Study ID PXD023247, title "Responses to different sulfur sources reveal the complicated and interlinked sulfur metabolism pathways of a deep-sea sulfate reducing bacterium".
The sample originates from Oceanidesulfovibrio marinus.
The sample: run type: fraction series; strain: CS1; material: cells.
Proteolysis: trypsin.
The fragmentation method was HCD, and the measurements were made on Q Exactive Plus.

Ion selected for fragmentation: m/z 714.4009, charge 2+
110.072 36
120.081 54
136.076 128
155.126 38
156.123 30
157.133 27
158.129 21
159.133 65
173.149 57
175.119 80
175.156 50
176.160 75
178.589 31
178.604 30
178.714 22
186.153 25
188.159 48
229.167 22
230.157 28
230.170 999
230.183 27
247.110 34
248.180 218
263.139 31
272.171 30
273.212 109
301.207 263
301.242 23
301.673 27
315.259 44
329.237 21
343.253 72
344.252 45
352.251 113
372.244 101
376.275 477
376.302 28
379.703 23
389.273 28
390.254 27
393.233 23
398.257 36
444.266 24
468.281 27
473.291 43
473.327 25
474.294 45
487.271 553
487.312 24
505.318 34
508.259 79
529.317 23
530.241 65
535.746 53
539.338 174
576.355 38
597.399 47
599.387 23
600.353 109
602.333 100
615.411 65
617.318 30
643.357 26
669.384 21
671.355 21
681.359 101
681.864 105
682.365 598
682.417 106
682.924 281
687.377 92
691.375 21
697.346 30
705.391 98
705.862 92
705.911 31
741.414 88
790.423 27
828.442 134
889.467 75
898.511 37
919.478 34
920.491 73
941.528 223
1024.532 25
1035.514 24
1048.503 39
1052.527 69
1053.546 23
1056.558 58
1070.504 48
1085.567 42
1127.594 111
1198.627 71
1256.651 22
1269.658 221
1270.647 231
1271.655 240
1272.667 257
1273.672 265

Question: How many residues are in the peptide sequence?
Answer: 8 residues long.

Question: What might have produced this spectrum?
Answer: (+229.16)-AADLSW(+15.99)YK(+229.16) (confidence 90%)

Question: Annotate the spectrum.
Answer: y1 +K(+229.16) 376.275 | y2 +Y 539.338 | y3 +W(+15.99) 741.414 | y4 +S 828.442 | y5 +L 941.528 | y6 +D 1056.558 | y7 +A 1127.594 | b1 +(+229.16)-A 301.207 | b2 +A 372.244 | b3 +D 487.271 | b4 +L 600.353 | b6 +SW(+15.99) 889.467 | b7 +Y 1052.527 | b5-H2O 669.384 | a1 273.212 | a2 344.252 | a7 1024.532 | precursor-H2O(2+) 705.391 | immonium Y 136.076 | intact tag 230.170

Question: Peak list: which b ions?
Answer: b1, b2, b3, b4, b6 and b7.